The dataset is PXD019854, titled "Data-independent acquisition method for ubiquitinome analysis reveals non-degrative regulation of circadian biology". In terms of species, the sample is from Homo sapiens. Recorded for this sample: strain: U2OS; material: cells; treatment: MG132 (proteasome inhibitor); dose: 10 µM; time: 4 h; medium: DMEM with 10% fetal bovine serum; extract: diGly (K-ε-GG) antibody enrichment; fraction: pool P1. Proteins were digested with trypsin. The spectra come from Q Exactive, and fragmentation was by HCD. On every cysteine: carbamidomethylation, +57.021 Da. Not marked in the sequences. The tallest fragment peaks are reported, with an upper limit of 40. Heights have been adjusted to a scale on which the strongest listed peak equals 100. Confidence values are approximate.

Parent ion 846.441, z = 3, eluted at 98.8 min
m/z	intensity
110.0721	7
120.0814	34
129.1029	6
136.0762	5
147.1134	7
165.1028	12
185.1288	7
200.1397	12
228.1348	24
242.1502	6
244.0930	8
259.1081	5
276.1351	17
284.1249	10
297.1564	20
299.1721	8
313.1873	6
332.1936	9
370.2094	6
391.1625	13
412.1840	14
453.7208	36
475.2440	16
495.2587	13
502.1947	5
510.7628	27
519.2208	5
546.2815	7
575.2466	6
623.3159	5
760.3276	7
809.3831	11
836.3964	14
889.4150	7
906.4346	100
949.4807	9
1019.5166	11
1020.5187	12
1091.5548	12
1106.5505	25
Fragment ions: 147.1134 -> y1 +K, 332.1936 -> y3 +GQ, 495.2587 -> y4 +Y, 623.3159 -> y5 +Q, 809.3831 -> y7 +GE, 906.4346 -> y8 +P, 453.7208 -> y8(2+), 1019.5166 -> y9 +L, 1106.5505 -> y10 +S, 276.1351 -> b2 +FQ, 391.1625 -> b3 +D, 519.2208 -> b4 +Q, 836.3964 -> b7 +FLG, 949.4807 -> b8 +I, 1020.5187 -> b9 +A, 1091.5548 -> b10 +A, 129.1029 -> y1-18, 889.4150 -> y8-17, 259.1081 -> b2-17, 502.1947 -> b4-17, 185.1288 -> internal IA, 200.1397 -> internal IN-28, 228.1348 -> internal IN, 242.1502 -> internal GIA, 244.0930 -> internal QD, 284.1249 -> internal PGE, 299.1721 -> internal AIN, 313.1873 -> internal GIAA, 370.2094 -> internal AAIN, 412.1840 -> internal PGEQ, 575.2466 -> internal PGEQY, 120.0814 -> F immonium, 136.0762 -> Y immonium
Sequences that fit:
#1 FQDQFLGIAAINISLPGEQYGQK (confident)
PTMs: none; Calculated mass: 2536.2962 Da; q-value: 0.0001; From protein: Dystonin (DST, Q03001); Organism: Homo sapiens; Neutral mass: 2536.301 Da; Order taken from the database: F1-Q2, F5-G7, I11-I13, G17-E18, G21-Q22